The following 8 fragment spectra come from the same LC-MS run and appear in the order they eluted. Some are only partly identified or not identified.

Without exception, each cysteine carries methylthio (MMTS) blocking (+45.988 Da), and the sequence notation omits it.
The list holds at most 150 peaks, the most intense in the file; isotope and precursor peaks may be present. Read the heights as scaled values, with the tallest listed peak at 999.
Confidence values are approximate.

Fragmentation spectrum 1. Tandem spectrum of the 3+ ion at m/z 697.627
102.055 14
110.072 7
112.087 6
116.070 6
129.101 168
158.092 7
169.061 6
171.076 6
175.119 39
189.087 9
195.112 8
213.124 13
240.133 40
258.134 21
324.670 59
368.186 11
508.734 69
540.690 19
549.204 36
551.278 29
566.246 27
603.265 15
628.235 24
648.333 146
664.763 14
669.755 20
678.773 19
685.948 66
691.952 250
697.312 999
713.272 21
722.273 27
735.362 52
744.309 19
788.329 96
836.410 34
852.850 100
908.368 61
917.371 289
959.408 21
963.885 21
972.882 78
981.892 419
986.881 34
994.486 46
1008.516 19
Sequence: KEEESQNDDASTSPSTSTR + a sodium ion in place of a proton (+21.982 Da) (site open), 90%
Identified fragments: imm E at 102.06, imm R-NH3 at 112.09, y1-NH3 at 158.09, int. ST-H2O at 171.08, y1 at 175.12, int. ST at 189.09, b2-H2O at 240.13, y6++ at 324.67, y7++ at 368.19, b9-NH3++ at 540.69, b9++ at 549.20, y5 at 551.28, y11++ at 566.25, b5 at 603.27, b11++ at 628.24, y6 at 648.33, b12-H2O++ at 669.76, prec-NH3+++ at 691.95, b13-H2O++ at 713.27, b13++ at 722.27, y7 at 735.36, y15++ at 788.33, y8 at 836.41, y16++ at 852.85, b17++ at 908.37, y17++ at 917.37, y18-H2O++ at 972.88, y18++ at 981.89, y10 at 994.49

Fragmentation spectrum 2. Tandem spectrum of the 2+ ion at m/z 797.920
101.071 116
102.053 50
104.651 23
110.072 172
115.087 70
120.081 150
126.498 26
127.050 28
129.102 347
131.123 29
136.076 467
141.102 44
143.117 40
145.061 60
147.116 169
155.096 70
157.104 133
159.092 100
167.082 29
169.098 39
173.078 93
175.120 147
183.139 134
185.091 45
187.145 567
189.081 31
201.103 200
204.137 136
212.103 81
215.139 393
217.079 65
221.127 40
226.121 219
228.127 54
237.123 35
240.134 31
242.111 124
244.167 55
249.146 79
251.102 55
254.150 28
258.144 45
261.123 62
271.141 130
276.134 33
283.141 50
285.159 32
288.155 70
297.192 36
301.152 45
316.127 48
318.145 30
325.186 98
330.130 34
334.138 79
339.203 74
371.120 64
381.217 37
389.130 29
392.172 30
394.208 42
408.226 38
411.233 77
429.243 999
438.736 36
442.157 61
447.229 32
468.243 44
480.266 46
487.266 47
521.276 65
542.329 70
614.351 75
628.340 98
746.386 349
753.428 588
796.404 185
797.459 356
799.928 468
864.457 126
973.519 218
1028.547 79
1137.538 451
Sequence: TLYSTFQPNIPQGK at M+1, 99%
PTMs: none
Calculated monoisotopic mass: 1592.8199 Da
Identified fragments: imm Q at 101.07, imm F at 120.08, y1-H2O at 129.10, imm Y at 136.08, y1 at 147.12, a2 at 187.15, y2 at 204.14, b2 at 215.14, int. PQG at 283.14, int. PNI at 325.19, int. IPQ at 339.20, y4-H2O at 411.23, y4 at 429.24, b4-H2O at 447.23, y5 at 542.33, y7 at 753.43, y8-NH3 at 864.46, y9 at 1028.55

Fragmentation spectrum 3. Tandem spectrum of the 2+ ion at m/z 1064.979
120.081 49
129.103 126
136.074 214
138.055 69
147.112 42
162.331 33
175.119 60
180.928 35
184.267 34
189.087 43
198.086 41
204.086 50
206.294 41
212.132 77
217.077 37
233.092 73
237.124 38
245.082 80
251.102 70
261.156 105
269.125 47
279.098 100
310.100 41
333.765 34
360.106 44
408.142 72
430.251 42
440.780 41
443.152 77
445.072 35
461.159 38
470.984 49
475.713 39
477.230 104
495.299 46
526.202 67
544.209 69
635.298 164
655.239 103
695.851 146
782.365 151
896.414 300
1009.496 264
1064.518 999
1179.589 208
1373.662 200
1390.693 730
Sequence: YDEDTNPNGIINFGTSENK at M+1, 98%
PTMs: none
Calculated monoisotopic mass: 2126.9393 Da
Identified fragments: imm F at 120.08, y1-H2O at 129.10, imm Y at 136.07, y1 at 147.11, int. TS at 189.09, a2 at 251.10, y2 at 261.16, int. PNG at 269.13, b2 at 279.10, int. DED at 360.11, b3 at 408.14, y4 at 477.23, y6 at 635.30, y13++ at 695.85, y7 at 782.37, y8 at 896.41, y9 at 1009.50, y11 at 1179.59, y13-NH3 at 1373.66, y13 at 1390.69

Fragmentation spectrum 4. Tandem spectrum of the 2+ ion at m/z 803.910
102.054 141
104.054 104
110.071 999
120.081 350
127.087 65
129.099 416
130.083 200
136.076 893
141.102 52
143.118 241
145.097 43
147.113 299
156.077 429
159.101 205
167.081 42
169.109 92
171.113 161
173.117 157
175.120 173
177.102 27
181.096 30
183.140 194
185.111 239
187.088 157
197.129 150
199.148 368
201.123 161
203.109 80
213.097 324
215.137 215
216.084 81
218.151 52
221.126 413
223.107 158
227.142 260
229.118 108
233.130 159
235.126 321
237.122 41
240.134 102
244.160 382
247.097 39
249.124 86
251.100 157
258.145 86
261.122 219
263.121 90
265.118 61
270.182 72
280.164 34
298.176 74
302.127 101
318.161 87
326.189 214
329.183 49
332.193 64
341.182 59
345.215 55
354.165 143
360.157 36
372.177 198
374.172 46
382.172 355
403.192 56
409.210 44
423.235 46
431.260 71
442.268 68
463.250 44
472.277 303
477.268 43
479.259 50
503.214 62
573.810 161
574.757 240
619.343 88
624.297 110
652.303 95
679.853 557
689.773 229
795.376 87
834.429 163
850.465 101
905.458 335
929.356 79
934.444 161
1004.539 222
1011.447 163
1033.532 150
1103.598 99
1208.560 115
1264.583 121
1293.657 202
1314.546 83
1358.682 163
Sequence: ELEMVVASQFPEVK at M+1, 90%
PTMs: none
Calculated monoisotopic mass: 1604.8120 Da
Identified fragments: a1 at 102.05, imm M at 104.05, imm F at 120.08, y1 at 147.11, a2 at 215.14, b3-H2O at 354.17, b3 at 372.18, y7-NH3++ at 409.21, y4 at 472.28, b4 at 503.21, y5 at 619.34, y7 at 834.43, y8 at 905.46, y9 at 1004.54, y10 at 1103.60

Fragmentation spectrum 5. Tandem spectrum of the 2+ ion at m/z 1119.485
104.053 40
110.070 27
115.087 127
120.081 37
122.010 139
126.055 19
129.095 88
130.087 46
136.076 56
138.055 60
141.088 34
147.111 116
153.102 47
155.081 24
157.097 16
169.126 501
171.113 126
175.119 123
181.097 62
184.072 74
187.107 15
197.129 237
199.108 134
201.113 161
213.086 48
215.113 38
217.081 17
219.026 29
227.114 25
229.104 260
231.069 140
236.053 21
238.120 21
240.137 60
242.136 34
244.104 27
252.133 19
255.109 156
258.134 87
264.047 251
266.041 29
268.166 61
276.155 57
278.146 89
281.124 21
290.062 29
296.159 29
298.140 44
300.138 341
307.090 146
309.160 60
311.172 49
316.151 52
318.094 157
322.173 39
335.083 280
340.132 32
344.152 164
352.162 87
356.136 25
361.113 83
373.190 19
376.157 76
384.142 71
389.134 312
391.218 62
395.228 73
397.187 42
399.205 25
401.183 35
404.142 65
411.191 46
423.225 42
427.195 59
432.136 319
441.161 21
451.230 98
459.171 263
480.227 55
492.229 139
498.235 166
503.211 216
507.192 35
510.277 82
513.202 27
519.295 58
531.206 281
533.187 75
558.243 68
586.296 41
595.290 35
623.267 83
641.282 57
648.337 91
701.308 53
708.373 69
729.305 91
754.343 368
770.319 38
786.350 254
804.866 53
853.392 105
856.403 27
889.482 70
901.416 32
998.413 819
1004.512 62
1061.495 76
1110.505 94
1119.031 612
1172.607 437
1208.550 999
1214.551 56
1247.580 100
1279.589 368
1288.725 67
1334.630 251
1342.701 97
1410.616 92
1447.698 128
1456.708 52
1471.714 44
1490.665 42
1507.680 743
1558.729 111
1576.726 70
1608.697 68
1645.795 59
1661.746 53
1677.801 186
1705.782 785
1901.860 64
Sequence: GGCAPVPTPMAPLPDYMSEEK at M+2, 90%
PTMs: only the fixed ones
Calculated monoisotopic mass: 2234.9720 Da
Identified fragments: imm M at 104.05, y1-NH3 at 130.09, imm Y at 136.08, y1 at 147.11, int. PT-CO at 171.11, int. PT-H2O at 181.10, int. PV at 197.13, int. PT at 199.11, int. PD at 213.09, int. SE at 217.08, a3 at 236.05, b3 at 264.05, int. APV at 268.17, y2 at 276.16, int. PTP at 296.16, int. PMA at 300.14, a4 at 307.09, int. CAP at 318.09, b4 at 335.08, int. PVPT at 395.23, int. PMAP at 397.19, int. TPMA at 401.18, a5 at 404.14, int. PLPD at 423.23, b5 at 432.14, y4 at 492.23, int. PTPMA at 498.24, a6 at 503.21, int. PDYM at 507.19, int. PMAPL at 510.28, b6 at 531.21, int. PTPMAP at 595.29, y5 at 623.27, a8 at 701.31, b8 at 729.31, y13++ at 754.34, y14++ at 804.87, y15++ at 853.39, y8 at 998.41, y10 at 1208.55, y11 at 1279.59, y12 at 1410.62, y13-NH3 at 1490.67, y13 at 1507.68, y15 at 1705.78

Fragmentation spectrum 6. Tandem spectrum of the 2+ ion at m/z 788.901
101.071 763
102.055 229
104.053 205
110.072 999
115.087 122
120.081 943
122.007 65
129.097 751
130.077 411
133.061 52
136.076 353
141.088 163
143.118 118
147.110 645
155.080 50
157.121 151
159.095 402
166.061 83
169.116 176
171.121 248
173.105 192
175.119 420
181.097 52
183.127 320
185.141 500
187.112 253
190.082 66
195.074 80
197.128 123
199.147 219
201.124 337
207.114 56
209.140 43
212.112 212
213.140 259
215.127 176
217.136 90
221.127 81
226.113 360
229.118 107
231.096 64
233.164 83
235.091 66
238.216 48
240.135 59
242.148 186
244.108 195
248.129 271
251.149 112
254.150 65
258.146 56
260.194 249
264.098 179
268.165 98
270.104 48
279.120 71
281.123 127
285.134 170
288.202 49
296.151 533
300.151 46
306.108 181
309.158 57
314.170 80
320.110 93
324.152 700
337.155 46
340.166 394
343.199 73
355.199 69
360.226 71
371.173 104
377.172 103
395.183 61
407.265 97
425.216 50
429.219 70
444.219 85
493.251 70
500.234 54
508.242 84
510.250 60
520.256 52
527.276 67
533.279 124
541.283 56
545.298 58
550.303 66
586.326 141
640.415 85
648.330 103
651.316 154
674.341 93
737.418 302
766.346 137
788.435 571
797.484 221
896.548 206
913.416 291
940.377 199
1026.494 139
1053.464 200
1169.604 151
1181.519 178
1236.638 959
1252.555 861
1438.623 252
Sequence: NPQPLIFDMEMLK at M+1, 99%
PTMs: none
Calculated monoisotopic mass: 1574.7837 Da
Identified fragments: imm Q at 101.07, imm E at 102.06, imm M at 104.05, imm F at 120.08, y1 at 147.11, b2-NH3 at 195.07, y2 at 260.19, b3 at 340.17, b5-NH3 at 533.28, b5 at 550.30, int. PLIFD at 586.33, y5 at 651.32, y11-NH3++ at 674.34, y6 at 766.35, y7 at 913.42, y8 at 1026.49, y10 at 1236.64

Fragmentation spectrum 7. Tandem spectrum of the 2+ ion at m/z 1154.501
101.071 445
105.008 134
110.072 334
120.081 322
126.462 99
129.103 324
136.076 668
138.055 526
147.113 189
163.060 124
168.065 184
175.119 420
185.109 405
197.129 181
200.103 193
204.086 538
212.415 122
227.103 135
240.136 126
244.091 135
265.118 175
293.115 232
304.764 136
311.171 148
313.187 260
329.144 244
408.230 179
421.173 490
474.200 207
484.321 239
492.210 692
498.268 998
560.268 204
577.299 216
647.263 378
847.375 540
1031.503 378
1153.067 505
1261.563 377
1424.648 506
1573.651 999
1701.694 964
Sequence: YEQAIQCYTEAISLCPPER at M+2, 99%
PTMs: only the fixed ones
Calculated monoisotopic mass: 2304.9887 Da
Identified fragments: imm Q at 101.07, imm Y at 136.08, y1 at 175.12, int. QA at 200.10, int. PE at 227.10, a2 at 265.12, b2 at 293.12, int. QAI at 313.19, int. EQA at 329.14, b3 at 421.17, b4-H2O at 474.20, b4 at 492.21, y4 at 498.27, y5 at 647.26, y7 at 847.38, y9 at 1031.50, y12 at 1424.65, y13 at 1573.65, y14 at 1701.69

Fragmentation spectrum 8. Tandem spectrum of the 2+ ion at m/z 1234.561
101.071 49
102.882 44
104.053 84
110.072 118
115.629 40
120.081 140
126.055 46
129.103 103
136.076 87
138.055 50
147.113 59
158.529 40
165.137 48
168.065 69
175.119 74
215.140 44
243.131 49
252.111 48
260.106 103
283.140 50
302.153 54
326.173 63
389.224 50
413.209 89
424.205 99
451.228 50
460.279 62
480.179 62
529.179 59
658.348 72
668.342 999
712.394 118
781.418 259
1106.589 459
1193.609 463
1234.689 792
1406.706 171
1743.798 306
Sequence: AGMCFIN(+0.98)NYNVSPVELPFGGYK at M+1, 50%; AGMCFINN(+0.98)YNVSPVELPFGGYK at M+1, 35%
Identified fragments (top candidate): a2 at 101.07, imm M at 104.05, imm F at 120.08, y1-H2O at 129.10, imm Y at 136.08, y1 at 147.11, int. EL-CO at 215.14, int. EL at 243.13, b3 at 260.11, int. PVE at 326.17, y6 at 668.34, y7 at 781.42, y10 at 1106.59, y11 at 1193.61, y13 at 1406.71

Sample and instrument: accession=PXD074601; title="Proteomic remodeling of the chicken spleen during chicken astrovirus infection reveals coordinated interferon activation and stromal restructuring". Species: Gallus gallus. Sample details: strain: specific-pathogen-free White Leghorn; material: spleen; time: 4 days post-infection. Enzyme used for proteolysis: trypsin. The instrument was Q Exactive.